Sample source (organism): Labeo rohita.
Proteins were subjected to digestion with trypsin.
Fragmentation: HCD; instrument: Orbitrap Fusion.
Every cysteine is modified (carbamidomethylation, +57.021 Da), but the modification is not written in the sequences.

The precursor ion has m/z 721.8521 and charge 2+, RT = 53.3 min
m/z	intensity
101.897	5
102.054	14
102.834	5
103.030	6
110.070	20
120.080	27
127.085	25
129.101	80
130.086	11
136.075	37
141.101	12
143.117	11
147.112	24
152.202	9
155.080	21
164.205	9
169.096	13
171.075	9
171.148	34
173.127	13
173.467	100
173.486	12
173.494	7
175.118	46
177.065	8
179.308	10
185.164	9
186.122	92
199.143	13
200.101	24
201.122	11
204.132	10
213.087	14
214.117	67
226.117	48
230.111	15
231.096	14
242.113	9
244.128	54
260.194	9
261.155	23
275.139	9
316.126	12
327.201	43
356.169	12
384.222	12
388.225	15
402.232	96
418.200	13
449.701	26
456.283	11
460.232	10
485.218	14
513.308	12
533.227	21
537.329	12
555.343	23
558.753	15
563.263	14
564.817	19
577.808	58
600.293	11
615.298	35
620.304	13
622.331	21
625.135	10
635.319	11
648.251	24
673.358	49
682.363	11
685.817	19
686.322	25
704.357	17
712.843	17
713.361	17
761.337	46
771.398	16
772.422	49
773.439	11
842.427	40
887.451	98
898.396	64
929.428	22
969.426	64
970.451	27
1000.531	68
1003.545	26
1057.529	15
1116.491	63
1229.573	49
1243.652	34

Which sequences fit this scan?
NVLFAHLDDNER (secure)

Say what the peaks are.
| m/z | ion |
|---|---|
| 175.118 | y1 |
| 418.200 | y3 |
| 533.227 | y4 |
| 648.251 | y5 |
| 761.337 | y6 |
| 898.396 | y7 |
| 449.701 | y7^2+ |
| 969.426 | y8 |
| 485.218 | y8^2+ |
| 1116.491 | y9 |
| 558.753 | y9^2+ |
| 1229.573 | y10 |
| 615.298 | y10^2+ |
| 214.117 | b2 |
| 327.201 | b3 |
| 682.363 | b6 |
| 186.122 | a2 |
| 712.843 | precursor-H2O^2+ |
| 356.169 | int FAH |
| 102.054 | imm E |
| 110.070 | imm H |
| 120.080 | imm F |
Another precursor seems to contribute: VVDKLDVGLDNVR [z=2] - b2 199.143, y3 388.225, b5 555.343, y6 673.358, y7 772.422, y8 887.451, y9 1000.531, y11 1243.652